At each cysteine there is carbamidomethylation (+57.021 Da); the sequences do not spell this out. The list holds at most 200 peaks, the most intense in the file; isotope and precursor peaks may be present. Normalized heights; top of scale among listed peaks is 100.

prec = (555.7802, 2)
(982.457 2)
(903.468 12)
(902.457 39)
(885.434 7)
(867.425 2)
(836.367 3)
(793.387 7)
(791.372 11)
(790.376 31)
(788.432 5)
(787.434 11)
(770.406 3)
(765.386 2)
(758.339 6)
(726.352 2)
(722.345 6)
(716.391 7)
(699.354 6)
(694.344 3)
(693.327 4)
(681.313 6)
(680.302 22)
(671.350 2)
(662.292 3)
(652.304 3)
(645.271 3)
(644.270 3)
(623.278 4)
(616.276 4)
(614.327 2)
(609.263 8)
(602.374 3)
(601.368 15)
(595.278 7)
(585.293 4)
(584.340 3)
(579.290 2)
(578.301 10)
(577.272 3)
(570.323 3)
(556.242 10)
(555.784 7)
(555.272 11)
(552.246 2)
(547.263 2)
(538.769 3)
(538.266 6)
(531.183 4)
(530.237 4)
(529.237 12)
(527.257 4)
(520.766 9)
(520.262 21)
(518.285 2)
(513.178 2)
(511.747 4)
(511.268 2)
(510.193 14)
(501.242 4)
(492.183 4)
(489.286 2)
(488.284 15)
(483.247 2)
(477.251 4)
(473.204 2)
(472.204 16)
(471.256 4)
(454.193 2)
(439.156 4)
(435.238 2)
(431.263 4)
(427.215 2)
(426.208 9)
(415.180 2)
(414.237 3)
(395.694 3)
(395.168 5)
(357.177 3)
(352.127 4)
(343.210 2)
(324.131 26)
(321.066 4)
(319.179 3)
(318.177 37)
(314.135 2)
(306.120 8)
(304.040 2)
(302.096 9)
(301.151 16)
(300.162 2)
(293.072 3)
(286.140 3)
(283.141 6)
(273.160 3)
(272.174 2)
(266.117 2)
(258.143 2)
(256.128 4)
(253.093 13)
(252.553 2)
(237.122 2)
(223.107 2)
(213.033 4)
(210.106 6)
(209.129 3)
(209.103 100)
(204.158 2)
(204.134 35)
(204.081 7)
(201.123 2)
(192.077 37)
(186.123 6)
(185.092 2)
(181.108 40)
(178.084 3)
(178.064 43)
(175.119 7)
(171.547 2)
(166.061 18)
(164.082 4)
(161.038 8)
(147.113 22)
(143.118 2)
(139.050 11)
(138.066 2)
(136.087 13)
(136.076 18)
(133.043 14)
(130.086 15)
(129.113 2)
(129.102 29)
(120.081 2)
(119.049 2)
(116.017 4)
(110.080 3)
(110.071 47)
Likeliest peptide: AHDADLGINGK
Reliability: 99%
Next best: none
Calculated mass: 1109.5465 Da
Peak annotations: 110.071 is imm H, 129.102 is y1-H2O, 130.086 is y1-NH3, 147.113 is y1, 181.108 is a2, 186.123 is y2-H2O, 204.134 is y2, 209.103 is b2, 210.106 is b2 iso1, 253.093 is int HD, 286.140 is int DLG, 301.151 is y3-NH3, 306.120 is b3-H2O, 318.177 is y3, 319.179 is y3 iso1, 324.131 is b3, 357.177 is int ADLG, 395.168 is b4, 414.237 is y4-NH3, 415.180 is int DADL, 431.263 is y4, 439.156 is int HDAD, 471.256 is y5-NH3, 488.284 is y5, 489.286 is y5 iso1, 492.183 is b5-H2O, 510.193 is b5, 511.747 is y10-NH3++, 520.262 is y10++, 520.766 is y10++ iso1, 547.263 is p-NH3++, 555.784 is p++, 584.340 is y6-NH3, 601.368 is y6, 602.374 is y6 iso1, 623.278 is b6, 652.304 is a7, 662.292 is b7-H2O, 680.302 is b7, 716.391 is y7, 765.386 is a8, 770.406 is y8-NH3, 787.434 is y8, 788.432 is y8 iso1, 793.387 is b8, 885.434 is y9-NH3, 902.457 is y9, 903.468 is y9 iso1
Another precursor seems to contribute: CCPDTCGIK, charge 2, m/z 555.72; its peaks: 477.251 is y4, 578.301 is y5, 693.327 is y6, 790.376 is y7

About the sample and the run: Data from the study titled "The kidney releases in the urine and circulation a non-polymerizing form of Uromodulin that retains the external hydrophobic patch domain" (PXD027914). Species sampled: Homo sapiens. The study asks whether a non-polymerizing form of uromodulin that keeps the external hydrophobic patch (THP+EHP) exists in urine and serum. Uromodulin was immunoprecipitated from human urine (after removing polymerizing THP) or from serum and digested with trypsin or chymotrypsin to map its C terminus by LC-MS/MS with different fragmentation modes. Sample conditions: material: urine; method: Orbitrap Exploris 480, FAIMS 3 compensation voltages, 180 min gradient. For digestion, trypsin was used. The spectra were recorded with HCD fragmentation.